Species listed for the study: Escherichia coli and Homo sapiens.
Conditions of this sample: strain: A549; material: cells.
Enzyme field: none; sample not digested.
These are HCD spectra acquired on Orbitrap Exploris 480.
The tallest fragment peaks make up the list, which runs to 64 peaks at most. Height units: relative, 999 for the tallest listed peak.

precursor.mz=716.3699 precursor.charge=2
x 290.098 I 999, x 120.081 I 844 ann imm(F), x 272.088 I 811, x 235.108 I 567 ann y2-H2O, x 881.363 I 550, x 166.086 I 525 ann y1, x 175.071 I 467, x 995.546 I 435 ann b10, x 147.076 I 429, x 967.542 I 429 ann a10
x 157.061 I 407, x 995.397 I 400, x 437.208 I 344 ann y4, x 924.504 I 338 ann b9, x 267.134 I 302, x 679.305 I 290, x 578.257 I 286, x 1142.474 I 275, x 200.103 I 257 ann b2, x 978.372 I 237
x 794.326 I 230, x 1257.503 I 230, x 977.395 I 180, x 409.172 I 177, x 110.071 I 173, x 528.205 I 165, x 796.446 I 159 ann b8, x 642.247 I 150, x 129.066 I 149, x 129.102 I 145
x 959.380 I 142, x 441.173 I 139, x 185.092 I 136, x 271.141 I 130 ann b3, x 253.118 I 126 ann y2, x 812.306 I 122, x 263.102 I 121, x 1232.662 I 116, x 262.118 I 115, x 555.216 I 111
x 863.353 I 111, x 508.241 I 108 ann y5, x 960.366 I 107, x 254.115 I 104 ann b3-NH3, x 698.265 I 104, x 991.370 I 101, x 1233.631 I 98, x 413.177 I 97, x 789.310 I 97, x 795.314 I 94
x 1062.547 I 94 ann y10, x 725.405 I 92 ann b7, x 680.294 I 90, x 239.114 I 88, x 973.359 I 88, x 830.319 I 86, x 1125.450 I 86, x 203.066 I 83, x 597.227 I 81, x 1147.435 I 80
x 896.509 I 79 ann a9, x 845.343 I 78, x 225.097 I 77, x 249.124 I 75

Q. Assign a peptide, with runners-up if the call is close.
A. AQAVQRAAQAPSSF
Match probability: 0.99

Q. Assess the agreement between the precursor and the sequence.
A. The calculated m/z is 716.3706, so the error is -1.0 ppm.